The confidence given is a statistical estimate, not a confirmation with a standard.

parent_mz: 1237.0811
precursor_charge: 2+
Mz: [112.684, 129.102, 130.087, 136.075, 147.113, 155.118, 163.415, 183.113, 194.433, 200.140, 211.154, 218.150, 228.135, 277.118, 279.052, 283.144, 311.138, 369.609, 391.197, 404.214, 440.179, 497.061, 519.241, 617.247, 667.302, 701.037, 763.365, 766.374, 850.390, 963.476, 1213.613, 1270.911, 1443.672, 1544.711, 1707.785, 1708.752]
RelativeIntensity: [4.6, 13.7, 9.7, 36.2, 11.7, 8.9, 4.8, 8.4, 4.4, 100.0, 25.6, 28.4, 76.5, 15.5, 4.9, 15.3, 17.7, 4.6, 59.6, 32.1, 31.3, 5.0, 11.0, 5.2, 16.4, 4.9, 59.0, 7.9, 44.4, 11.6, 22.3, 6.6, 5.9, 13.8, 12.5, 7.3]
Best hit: NIYFEVYTDDHLLSPFDGEAK
Estimated confidence: 99%
Runners-up: none close
Modifications: none; Error: -0.4 ppm; Share of listed intensity explained: 87%; Protein: 5-amino-6-(5-phospho-D-ribitylamino)uracil phosphatase YwtE (ywtE, P96741)
Ion assignments: 129.102 = y1-H2O; 130.087 = y1-NH3; 136.075 = immonium Y; 147.113 = y1; 200.140 = a2; 218.150 = y2; 228.135 = b2; 277.118 = int FE; 283.144 = int YF-CO; 311.138 = int YF; 391.197 = b3; 404.214 = y4; 440.179 = int YFE; 519.241 = y5; 667.302 = b5; 763.365 = y7; 766.374 = b6; 850.390 = y8; 963.476 = y9; 1213.613 = y11; 1443.672 = y13; 1544.711 = y14; 1707.785 = y15

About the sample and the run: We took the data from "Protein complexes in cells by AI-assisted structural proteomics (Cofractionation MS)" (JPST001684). The biological material was derived from Bacillus subtilis subsp. subtilis str. 168. Conditions of this sample: strain: 168. Digest: trypsin. MS instrument: Q Exactive.